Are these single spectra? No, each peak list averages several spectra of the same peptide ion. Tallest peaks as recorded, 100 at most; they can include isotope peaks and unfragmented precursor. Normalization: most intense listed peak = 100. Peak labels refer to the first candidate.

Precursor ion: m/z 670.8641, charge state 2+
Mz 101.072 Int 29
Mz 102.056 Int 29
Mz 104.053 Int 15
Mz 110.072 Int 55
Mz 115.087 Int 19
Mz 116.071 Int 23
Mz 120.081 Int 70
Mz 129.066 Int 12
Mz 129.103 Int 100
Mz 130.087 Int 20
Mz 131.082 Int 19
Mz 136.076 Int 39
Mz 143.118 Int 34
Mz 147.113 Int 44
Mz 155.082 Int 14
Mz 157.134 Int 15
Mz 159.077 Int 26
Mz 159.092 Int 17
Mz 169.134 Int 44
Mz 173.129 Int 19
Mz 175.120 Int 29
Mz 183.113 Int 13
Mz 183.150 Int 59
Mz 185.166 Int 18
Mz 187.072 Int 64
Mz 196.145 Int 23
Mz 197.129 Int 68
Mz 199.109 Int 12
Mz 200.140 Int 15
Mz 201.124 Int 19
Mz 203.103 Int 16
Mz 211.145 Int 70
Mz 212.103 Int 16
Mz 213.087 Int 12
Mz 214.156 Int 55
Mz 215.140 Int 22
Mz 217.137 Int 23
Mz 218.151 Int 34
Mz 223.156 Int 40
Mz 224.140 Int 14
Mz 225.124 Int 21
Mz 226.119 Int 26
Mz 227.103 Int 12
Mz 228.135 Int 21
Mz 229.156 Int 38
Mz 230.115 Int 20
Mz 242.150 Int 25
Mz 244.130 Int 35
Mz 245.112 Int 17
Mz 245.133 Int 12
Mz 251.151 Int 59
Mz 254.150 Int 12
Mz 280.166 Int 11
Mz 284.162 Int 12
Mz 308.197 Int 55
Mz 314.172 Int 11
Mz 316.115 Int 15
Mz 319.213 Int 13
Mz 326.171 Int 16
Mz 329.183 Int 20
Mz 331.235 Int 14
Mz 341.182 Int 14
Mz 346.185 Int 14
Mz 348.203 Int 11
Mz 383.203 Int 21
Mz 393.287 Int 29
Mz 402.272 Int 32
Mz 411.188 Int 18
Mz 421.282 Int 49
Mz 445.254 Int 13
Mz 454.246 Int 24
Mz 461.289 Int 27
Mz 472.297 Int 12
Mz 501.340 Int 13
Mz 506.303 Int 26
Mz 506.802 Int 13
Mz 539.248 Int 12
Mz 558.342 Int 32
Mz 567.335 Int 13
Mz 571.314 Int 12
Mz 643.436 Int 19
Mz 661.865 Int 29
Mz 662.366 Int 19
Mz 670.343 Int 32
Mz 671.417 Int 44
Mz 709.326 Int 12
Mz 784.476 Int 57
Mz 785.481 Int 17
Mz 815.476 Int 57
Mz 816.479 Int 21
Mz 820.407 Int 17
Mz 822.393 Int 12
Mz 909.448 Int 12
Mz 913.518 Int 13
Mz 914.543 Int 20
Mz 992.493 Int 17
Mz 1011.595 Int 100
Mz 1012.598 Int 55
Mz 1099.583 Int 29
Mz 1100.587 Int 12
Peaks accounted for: 147.113 y1, 218.151 y2, 331.235 y3, 402.272 y4, 501.340 y5, 784.476 y7, 913.518 y8, 1099.583 y10, 242.150 b2, 129.103 y1-H2O, 130.087 y1-NH3, 200.140 y2-H2O, 201.124 y2-NH3, 224.140 b2-H2O, 225.124 b2-NH3, 411.188 b4-NH3, 539.248 b5-H2O, 992.493 b9-H2O, 101.072 a1, 214.156 a2, 661.865 parent-H2O^2+, 316.115 internal GED[Methyl], 383.203 internal PWV, 454.246 internal PWVA, 567.335 internal PWVAI, 102.056 imm. E, 159.092 imm. W, 662.366 parent-H2O^2+ 13C, 785.481 y7 13C, 1100.587 y10 13C
What it could be: {"QLGED[Methyl]PWVAIAK": "very strong, 98%"}
Explained intensity: 29% | Protein's organism: Escherichia coli

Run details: The sample was prepared from Escherichia coli. The technique used to fragment the peptides was HCD.